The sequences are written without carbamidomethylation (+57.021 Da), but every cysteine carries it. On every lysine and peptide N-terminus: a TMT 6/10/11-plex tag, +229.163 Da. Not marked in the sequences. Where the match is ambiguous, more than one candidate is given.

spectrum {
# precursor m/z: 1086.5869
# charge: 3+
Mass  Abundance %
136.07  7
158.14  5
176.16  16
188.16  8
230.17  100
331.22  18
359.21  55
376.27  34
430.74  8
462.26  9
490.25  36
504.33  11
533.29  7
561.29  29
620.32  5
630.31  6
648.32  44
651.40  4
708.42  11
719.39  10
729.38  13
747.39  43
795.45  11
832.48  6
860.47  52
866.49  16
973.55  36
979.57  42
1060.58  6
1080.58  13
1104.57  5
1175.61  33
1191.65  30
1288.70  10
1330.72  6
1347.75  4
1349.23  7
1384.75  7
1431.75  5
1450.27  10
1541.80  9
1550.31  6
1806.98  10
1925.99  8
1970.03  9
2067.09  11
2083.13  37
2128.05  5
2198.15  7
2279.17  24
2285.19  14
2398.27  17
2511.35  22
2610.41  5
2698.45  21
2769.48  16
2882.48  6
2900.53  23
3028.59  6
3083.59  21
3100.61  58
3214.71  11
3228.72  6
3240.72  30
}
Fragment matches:
136.07 → imm Y
230.17 → intact tag
331.22 → a1
359.21 → b1
376.27 → y1
462.26 → a2
490.25 → b2
504.33 → y2
533.29 → a3
561.29 → b3
620.32 → a4
630.31 → b4-H2O
648.32 → b4
651.40 → y3
708.42 → y4
719.39 → a5
729.38 → b5-H2O
747.39 → b5
795.45 → y5
832.48 → a6
860.47 → b6
866.49 → y6
973.55 → b7
979.57 → y7
1060.58 → b8
1080.58 → parent-H2O³⁺
1175.61 → b9
1191.65 → y9
1288.70 → b10
1330.72 → y10-NH3
1347.75 → y10
1349.23 → y23²⁺
1384.75 → y24²⁺
1450.27 → y25²⁺
1806.98 → y15
1970.03 → y16
2067.09 → b17
2083.13 → y17
2198.15 → y18
2279.17 → b19
2285.19 → y19
2398.27 → y20
2511.35 → y21
2610.41 → y22
2882.48 → b25
Suggested sequence: EMASVLISDLYGSTLTRPDIASGFQK [0.99]
Theoretical neutral mass: 3256.7419 Da
Explained intensity: 77%
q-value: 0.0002
Source protein: Programmed cell death protein 4 (NEMVEDRAFT_v1g233387, A7SMV1)
Position in protein: 194-219
Stretches of unproven order: G12-T16, P18-D19

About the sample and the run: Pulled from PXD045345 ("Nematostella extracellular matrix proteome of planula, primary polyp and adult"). Species sampled: Nematostella vectensis. Digestion was done with trypsin. Run on Q Exactive.